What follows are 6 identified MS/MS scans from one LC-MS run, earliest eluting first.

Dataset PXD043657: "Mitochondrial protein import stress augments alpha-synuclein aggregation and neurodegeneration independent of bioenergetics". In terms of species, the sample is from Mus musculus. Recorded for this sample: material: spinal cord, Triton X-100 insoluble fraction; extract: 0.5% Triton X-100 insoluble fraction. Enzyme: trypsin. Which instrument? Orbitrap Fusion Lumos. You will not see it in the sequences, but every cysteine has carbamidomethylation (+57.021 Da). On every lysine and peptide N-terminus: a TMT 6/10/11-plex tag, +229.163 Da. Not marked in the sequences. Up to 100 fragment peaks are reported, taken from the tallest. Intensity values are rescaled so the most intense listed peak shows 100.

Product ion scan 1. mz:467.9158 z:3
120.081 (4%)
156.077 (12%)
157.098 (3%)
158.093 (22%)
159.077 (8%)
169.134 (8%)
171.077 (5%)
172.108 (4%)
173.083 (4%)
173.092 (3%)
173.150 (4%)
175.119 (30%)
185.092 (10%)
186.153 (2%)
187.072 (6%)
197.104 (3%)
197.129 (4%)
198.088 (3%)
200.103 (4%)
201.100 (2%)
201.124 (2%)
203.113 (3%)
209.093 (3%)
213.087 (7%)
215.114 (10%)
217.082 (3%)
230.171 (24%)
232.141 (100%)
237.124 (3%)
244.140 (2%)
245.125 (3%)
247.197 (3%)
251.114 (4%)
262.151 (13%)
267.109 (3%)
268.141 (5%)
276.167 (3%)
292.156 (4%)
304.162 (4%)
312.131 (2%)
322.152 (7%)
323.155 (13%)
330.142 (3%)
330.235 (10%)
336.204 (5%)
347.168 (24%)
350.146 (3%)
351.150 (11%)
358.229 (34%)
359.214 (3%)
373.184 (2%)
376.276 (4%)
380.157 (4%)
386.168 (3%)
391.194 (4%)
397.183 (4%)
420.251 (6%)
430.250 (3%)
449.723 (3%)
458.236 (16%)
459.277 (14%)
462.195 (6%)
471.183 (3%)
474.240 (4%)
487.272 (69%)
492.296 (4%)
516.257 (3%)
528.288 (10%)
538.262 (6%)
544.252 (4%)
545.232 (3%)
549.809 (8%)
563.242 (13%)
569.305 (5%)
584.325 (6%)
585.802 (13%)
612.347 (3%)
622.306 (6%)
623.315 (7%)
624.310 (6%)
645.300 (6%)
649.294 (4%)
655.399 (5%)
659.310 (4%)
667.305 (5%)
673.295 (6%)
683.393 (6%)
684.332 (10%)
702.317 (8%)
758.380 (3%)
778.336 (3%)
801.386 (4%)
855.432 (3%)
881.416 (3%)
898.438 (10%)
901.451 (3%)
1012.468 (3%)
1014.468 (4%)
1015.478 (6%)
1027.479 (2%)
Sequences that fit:
#1 QEPVRTDDGR: 0.99
Molecular formula: C54[13C]4H97N18[15N]O21 | Monoisotopic mass: 1400.7211 Da | Stretches of unproven order: none
Interpreted peaks: 158.093 y1-NH3, 169.134 internal PV-CO, 175.119 y1, 197.129 internal PV, 215.114 y2-NH3, 217.082 internal TD, 230.171 cleaved tag, 232.141 y2, 330.142 y3-NH3, 330.235 a1, 347.168 y3, 358.229 b1, 373.184 internal RTD, 420.251 b5(2+), 449.723 y8-NH3(2+), 458.236 y8(2+), 459.277 a2, 462.195 y4, 487.272 b2, 528.288 b7(2+), 545.232 y5-H2O, 563.242 y5, 569.305 internal PVRTD, 584.325 b3, 585.802 b8(2+), 655.399 a4, 683.393 b4, 684.332 internal PVRTDD, 702.317 y6-NH3, 801.386 y7-NH3, 898.438 y8-NH3, 1027.479 y9-NH3

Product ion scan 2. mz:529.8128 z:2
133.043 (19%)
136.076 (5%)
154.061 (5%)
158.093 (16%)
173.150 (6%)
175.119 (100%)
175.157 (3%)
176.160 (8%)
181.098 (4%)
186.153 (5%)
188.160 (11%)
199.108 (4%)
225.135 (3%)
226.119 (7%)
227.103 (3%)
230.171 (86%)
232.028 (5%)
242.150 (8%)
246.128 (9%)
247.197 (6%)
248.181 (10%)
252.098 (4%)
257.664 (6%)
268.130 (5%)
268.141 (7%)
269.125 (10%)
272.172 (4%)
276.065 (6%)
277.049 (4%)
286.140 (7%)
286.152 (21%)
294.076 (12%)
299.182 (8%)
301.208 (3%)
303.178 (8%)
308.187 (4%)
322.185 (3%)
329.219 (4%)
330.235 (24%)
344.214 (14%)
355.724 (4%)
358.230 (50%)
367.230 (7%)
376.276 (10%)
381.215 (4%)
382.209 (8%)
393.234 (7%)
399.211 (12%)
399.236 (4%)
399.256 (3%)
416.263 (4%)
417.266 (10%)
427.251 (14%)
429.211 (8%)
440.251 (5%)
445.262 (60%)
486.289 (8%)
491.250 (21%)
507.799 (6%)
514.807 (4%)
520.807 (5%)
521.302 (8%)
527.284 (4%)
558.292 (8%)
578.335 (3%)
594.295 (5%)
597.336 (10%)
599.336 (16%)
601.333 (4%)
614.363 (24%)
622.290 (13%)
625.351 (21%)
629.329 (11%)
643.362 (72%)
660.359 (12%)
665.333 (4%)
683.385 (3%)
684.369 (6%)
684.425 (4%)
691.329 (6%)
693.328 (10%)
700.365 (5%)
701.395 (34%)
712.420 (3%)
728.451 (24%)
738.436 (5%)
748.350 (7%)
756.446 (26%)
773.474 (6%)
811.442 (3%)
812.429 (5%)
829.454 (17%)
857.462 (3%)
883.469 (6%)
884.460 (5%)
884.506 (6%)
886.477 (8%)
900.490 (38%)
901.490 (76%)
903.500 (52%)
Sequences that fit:
#1 QSPTLQR: 0.99
Molecular formula: C42[13C]4H80N13[15N]O14 | Monoisotopic mass: 1057.6083 Da | Stretches of unproven order: P3-T4
Interpreted peaks: 158.093 y1-NH3, 175.119 y1, 181.098 internal PT-H2O, 199.108 internal PT, 230.171 cleaved tag, 242.150 internal LQ, 268.130 internal SPT-H2O, 286.140 internal SPT, 286.152 y2-NH3, 303.178 y2, 330.235 a1, 358.230 b1, 399.236 y3-NH3, 416.263 y3, 417.266 a2, 427.251 b2-H2O, 440.251 internal PTLQ, 445.262 b2, 520.807 p-H2O(2+), 521.302 p-NH3(2+), 597.336 y5-NH3, 614.363 y5, 625.351 b4-H2O, 643.362 b4, 683.385 y6-H2O, 684.369 y6-NH3, 701.395 y6, 728.451 a5, 738.436 b5-H2O, 756.446 b5, 884.506 b6

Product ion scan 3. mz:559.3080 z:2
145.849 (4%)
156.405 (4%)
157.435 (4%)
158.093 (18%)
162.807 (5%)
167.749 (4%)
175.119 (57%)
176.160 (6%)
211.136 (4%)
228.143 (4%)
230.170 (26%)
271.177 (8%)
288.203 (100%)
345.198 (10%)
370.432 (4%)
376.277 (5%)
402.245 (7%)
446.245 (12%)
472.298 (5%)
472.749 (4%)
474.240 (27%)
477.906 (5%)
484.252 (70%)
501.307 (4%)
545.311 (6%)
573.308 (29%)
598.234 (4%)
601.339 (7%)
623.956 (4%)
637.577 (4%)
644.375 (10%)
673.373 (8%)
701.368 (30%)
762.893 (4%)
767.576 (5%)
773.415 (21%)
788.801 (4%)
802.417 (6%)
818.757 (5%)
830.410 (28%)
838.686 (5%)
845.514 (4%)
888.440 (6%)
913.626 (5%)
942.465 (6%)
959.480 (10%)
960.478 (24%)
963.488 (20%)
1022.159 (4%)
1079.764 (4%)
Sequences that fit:
#1 DEVQELR: 0.99
Molecular formula: C44[13C]4H81N12[15N]O17 | Monoisotopic mass: 1116.5978 Da | Stretches of unproven order: none
Interpreted peaks: 158.093 y1-NH3, 175.119 y1, 230.170 cleaved tag, 271.177 y2-NH3, 288.203 y2, 345.198 b1, 446.245 a2, 474.240 b2, 573.308 b3, 644.375 y5, 673.373 a4, 701.368 b4, 773.415 y6, 802.417 a5, 830.410 b5

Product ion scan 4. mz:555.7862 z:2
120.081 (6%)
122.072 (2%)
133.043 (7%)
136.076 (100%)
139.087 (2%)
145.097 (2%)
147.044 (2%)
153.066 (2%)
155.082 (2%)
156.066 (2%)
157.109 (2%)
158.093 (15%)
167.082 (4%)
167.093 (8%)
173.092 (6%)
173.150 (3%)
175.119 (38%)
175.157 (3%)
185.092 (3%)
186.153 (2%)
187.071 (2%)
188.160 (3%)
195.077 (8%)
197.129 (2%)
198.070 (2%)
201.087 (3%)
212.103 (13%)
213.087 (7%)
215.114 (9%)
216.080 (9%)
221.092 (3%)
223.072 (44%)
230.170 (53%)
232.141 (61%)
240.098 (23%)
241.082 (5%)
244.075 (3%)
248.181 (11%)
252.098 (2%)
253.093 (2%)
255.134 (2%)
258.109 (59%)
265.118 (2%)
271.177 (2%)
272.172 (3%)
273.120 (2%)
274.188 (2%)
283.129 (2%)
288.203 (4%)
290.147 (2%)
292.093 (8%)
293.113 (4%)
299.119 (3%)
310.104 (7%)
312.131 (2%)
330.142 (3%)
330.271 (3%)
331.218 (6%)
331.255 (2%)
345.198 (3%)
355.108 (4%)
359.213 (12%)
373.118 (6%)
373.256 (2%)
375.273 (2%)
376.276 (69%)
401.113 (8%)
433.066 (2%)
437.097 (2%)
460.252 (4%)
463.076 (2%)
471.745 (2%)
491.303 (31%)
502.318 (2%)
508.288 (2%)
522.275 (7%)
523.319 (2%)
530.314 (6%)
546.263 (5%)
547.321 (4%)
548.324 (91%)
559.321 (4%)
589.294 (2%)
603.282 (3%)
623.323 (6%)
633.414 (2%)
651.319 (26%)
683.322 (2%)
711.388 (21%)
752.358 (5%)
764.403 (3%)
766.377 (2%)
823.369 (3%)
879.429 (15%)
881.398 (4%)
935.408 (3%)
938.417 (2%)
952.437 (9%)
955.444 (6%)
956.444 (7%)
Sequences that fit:
#1 EYEIDGR: 0.99
Molecular formula: C45[13C]4H76N11[15N]O17 | Monoisotopic mass: 1109.5556 Da | Stretches of unproven order: none
Interpreted peaks: 136.076 Y immonium, 157.109 y1-H2O, 158.093 y1-NH3, 175.119 y1, 215.114 y2-NH3, 230.170 cleaved tag, 232.141 y2, 330.142 y3-NH3, 331.218 a1, 359.213 b1, 460.252 y4, 522.275 b2, 589.294 y5, 623.323 a3, 651.319 b3, 752.358 y6, 764.403 b4, 879.429 b5

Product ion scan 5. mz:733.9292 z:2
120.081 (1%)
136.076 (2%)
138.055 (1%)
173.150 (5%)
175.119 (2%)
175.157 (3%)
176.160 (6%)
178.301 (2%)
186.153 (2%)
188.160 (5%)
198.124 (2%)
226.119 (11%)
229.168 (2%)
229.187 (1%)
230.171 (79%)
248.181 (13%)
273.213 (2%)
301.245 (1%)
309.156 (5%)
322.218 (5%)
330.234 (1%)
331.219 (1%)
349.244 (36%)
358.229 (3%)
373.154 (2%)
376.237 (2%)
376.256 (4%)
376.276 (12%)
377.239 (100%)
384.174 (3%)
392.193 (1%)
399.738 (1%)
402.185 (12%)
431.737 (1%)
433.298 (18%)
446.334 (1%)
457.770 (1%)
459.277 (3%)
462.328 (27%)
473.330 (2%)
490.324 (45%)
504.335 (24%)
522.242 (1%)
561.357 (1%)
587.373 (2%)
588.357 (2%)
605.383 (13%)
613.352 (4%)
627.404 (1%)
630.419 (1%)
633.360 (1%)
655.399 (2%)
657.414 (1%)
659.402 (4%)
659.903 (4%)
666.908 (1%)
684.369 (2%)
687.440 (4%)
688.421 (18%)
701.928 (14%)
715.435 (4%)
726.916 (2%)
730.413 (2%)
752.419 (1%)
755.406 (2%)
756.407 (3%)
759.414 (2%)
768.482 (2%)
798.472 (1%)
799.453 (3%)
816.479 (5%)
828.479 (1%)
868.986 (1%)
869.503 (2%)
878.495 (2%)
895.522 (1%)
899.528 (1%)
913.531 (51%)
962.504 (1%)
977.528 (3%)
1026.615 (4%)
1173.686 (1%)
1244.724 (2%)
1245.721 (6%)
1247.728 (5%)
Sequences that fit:
#1 FIPQM(+15.99)TAGK: 0.99
Molecular formula: C61[13C]8H113N13[15N]2O17S | Monoisotopic mass: 1465.8369 Da | Stretches of unproven order: none
Interpreted peaks: 120.081 F immonium, 198.124 internal PQ-CO, 226.119 internal PQ, 230.171 cleaved tag, 349.244 a1, 373.154 internal PQM(+15.99), 376.276 y1, 377.239 b1, 431.737 y6-H2O(2+), 433.298 y2, 462.328 a2, 490.324 b2, 504.335 y3, 587.373 b3, 588.357 y4-NH3, 605.383 y4, 687.440 a4, 688.421 y5-CH4SO, 701.928 p-CH4SO(2+), 715.435 b4, 752.419 y5, 798.472 b5-CH4SO, 816.479 y6-CH4SO, 913.531 y7-CH4SO, 977.528 y7, 1026.615 y8-CH4SO

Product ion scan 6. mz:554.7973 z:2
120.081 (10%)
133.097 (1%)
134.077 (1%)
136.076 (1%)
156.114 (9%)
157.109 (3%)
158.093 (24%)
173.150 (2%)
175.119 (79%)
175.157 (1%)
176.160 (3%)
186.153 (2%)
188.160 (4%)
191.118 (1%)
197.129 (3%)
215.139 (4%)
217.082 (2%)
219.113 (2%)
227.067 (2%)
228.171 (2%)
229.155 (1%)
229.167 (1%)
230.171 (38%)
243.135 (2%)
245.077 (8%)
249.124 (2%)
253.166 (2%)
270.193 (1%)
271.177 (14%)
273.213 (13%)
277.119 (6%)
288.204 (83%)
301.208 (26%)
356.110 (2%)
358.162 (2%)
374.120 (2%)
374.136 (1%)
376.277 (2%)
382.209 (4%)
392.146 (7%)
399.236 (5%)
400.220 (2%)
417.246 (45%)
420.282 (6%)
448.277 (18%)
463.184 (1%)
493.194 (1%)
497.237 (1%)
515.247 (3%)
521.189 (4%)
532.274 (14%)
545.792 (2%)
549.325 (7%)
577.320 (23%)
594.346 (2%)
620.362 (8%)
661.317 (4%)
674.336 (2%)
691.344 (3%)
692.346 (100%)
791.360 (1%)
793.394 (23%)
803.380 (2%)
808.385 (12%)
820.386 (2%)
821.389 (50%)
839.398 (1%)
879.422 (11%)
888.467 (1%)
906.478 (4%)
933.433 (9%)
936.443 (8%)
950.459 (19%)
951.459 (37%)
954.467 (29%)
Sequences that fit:
#1 AFEDELR: 0.99
Molecular formula: C46[13C]4H78N11[15N]O16 | Monoisotopic mass: 1107.5763 Da | Stretches of unproven order: none
Interpreted peaks: 120.081 F immonium, 157.109 y1-H2O, 158.093 y1-NH3, 175.119 y1, 215.139 internal EL-CO, 217.082 internal ED-CO, 227.067 internal ED-H2O, 230.171 cleaved tag, 243.135 internal EL, 245.077 internal ED, 249.124 internal FE-CO, 270.193 y2-H2O, 271.177 y2-NH3, 273.213 a1, 277.119 internal FE, 288.204 y2, 301.208 b1, 356.110 internal EDE-H2O, 358.162 internal DEL, 374.120 internal EDE, 374.136 internal FED-H2O, 392.146 internal FED, 399.236 y3-H2O, 400.220 y3-NH3, 417.246 y3, 420.282 a2, 448.277 b2, 515.247 y4-NH3, 521.189 internal FEDE, 532.274 y4, 545.792 p-H2O(2+), 549.325 a3, 577.320 b3, 661.317 y5, 674.336 b4-H2O, 692.346 b4, 791.360 y6-NH3, 793.394 a5, 803.380 b5-H2O, 808.385 y6, 821.389 b5